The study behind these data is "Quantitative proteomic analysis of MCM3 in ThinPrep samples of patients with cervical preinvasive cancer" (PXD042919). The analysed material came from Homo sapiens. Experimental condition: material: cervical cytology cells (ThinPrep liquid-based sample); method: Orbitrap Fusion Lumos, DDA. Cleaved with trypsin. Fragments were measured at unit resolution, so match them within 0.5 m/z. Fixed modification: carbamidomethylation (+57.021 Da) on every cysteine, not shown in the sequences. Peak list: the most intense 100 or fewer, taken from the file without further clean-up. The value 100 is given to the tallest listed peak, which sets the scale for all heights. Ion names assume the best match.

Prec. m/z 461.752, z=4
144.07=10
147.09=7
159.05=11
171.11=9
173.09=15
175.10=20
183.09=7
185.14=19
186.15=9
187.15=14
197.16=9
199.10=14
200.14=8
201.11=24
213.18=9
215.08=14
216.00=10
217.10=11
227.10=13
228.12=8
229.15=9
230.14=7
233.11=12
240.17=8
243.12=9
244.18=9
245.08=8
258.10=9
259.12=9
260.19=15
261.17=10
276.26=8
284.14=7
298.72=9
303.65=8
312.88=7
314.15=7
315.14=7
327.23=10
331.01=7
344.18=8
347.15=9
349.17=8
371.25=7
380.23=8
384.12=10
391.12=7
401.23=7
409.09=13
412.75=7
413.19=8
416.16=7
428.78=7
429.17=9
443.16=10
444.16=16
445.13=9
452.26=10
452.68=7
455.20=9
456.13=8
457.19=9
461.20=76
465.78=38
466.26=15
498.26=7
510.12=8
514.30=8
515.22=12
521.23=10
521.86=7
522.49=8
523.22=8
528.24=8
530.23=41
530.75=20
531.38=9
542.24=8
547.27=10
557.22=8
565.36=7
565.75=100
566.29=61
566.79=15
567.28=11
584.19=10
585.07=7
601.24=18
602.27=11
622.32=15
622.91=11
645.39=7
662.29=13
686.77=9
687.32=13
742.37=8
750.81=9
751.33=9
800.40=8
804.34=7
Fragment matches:
- 565.75: y9²⁺
- 530.23: y8²⁺
- 465.78: y7²⁺
- 175.10: y1
- 601.24: b5
- 622.32: y10²⁺
- 547.27: y4
- 750.81: y12²⁺
- 344.18: b3
- 514.30: b9²⁺
- 416.16: y3
Peptide candidates:
1. NTKQEIAEINRMIQR (prob. 99%)
Formula: C76H134N26O25S | Calculated monoisotopic mass: 1842.9734 Da | Explained intensity: 22% | Cleavages seen: 9 of 14 | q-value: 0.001 | Order taken from the database: N1-K3, Q4-E5, N10-R11, I13-Q14